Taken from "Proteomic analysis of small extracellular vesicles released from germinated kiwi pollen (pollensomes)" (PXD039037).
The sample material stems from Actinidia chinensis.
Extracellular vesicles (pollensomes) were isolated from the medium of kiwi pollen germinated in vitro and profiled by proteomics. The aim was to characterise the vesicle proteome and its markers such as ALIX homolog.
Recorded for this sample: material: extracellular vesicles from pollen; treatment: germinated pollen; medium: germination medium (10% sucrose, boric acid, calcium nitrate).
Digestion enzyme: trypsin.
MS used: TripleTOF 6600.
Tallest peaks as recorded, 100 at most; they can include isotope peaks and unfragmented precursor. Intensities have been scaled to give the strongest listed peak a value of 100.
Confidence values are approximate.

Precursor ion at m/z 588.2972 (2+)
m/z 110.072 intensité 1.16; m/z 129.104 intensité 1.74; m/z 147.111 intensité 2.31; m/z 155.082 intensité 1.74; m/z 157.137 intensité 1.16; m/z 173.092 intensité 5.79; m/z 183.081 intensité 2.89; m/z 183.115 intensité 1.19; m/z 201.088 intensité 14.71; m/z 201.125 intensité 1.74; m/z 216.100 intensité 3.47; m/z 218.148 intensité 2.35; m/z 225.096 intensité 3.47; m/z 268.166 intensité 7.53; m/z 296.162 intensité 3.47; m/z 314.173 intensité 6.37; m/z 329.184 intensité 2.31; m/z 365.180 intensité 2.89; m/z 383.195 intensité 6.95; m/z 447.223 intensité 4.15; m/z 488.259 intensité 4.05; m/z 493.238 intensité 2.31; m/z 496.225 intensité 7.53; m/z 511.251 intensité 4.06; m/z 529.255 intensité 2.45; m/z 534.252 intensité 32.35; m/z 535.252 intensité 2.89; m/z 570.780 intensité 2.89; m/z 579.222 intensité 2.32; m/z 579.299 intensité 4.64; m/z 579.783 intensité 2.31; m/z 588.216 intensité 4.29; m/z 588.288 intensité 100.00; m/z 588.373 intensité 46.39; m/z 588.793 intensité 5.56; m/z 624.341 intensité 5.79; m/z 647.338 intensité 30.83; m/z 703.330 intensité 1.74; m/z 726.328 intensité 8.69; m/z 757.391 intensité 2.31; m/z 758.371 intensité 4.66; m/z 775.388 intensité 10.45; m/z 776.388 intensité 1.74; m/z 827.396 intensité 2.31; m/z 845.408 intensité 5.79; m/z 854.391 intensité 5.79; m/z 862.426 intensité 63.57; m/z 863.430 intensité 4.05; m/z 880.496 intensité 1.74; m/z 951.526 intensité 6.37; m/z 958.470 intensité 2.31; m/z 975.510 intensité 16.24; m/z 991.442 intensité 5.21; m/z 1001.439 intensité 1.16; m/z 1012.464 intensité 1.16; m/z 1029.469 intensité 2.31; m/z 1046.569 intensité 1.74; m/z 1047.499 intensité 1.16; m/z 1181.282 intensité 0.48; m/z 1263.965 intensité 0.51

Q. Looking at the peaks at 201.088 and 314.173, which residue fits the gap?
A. The difference is 113.085, which corresponds to leucine or isoleucine (L/I), residue mass 113.084.

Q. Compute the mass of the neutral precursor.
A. Subtract 1.00728 from the m/z and multiply the result by 2: 1174.580 Da.

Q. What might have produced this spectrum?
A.
1. EAISQISNDAK, 99%

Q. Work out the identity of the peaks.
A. 147.111 -> y1, 218.148 -> y2, 447.223 -> y4, 534.252 -> y5, 647.338 -> y6, 775.388 -> y7, 862.426 -> y8, 975.510 -> y9, 488.259 -> y9(2+), 201.088 -> b2, 314.173 -> b3, 529.255 -> b5, 1029.469 -> b10, 201.125 -> y2-NH3, 757.391 -> y7-H2O, 758.371 -> y7-NH3, 845.408 -> y8-NH3, 958.470 -> y9-NH3, 296.162 -> b3-H2O, 383.195 -> b4-H2O, 511.251 -> b5-H2O, 624.341 -> b6-H2O, 1012.464 -> b10-NH3, 173.092 -> a2, 579.299 -> parent-H2O(2+), 579.783 -> parent-NH3(2+), 329.184 -> internal ISQ, 535.252 -> y5 isotope, 776.388 -> y7 isotope, 863.430 -> y8 isotope

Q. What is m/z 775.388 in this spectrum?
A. m/z 775.388, ion y7, the last 7 residues (QISNDAK), charge 1+.